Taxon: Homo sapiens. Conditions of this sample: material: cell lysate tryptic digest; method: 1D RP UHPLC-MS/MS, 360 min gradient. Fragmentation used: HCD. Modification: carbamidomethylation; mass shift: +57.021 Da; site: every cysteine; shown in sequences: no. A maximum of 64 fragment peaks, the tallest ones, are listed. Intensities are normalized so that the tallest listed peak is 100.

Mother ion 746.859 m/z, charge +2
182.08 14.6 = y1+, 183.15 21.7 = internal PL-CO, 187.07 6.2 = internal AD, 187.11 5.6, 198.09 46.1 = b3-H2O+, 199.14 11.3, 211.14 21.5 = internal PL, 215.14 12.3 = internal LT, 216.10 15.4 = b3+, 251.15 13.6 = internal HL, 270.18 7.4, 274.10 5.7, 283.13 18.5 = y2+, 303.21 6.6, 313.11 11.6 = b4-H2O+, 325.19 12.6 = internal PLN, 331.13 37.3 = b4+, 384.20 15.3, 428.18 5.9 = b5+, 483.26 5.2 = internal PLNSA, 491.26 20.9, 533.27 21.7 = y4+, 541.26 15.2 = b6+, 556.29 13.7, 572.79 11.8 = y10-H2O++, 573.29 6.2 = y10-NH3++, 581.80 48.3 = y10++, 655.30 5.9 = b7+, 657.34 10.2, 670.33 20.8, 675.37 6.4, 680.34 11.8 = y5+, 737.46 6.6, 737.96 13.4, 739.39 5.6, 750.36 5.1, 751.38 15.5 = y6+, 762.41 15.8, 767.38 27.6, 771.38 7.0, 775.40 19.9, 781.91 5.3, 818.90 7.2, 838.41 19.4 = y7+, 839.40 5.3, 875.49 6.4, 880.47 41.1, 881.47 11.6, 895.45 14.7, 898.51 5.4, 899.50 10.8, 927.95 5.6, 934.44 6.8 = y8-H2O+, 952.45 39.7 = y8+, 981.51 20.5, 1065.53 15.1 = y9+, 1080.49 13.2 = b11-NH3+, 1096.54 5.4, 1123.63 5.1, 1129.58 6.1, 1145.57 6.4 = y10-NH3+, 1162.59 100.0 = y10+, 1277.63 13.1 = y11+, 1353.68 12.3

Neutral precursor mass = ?
That works out to 1491.703 Da: (m/z − 1.00728) × 2.

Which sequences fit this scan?
1. GSADPLNSAFHLTY 99%

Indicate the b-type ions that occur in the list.
b3, b4, b5, b6 and b7.